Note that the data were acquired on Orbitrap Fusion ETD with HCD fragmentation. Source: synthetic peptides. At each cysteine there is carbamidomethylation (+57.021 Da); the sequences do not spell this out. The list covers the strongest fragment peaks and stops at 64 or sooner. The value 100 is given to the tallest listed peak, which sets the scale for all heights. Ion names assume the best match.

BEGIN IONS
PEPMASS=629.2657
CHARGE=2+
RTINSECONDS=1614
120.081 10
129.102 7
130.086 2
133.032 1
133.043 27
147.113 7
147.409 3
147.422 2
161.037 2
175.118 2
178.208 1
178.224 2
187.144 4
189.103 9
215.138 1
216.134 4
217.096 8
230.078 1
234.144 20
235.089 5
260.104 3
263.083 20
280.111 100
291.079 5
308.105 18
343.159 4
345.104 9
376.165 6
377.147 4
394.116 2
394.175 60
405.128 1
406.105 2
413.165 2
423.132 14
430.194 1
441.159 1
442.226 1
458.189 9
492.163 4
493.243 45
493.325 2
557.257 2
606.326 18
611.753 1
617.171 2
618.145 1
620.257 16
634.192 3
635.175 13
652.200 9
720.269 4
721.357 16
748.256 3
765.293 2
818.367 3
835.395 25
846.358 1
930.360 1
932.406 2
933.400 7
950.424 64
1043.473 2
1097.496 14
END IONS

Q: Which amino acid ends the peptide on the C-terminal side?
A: Lysine [K].

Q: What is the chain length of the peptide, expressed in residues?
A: The peptide is 10 residues long.

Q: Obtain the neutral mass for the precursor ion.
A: 1256.517 Da. Working: subtract the proton mass 1.00728 from the m/z, then multiply by 2.

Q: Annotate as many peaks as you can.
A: 280.111 is a2, 950.424 is y8, 394.175 is y3, 493.243 is y4, 133.043 is a1, 835.395 is y7, 234.144 is y2, 308.105 is b2, 606.326 is y5, 721.357 is y6, 620.257 is precursor-H2O 2+, 1097.496 is y9, 423.132 is b3, 635.175 is b5-NH3, 120.081 is immonium F, 345.104 is int DND, 458.189 is int DNDI, 652.200 is b5, 933.400 is y8-NH3, 129.102 is y1-H2O, 147.113 is y1, 376.165 is y3-H2O, 377.147 is y3-NH3, 343.159 is int NDI, 216.134 is y2-H2O, 818.367 is y7-NH3, 634.192 is b5-H2O, 260.104 is int VC, 748.256 is b6-NH3, 932.406 is y8-H2O, 130.086 is y1-NH3, 765.293 is b6, 442.226 is int NDIV, 230.078 is int DN

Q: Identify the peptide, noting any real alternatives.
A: CFDNDIVCSK
ID confidence: high, 99%
Alternative assignments: -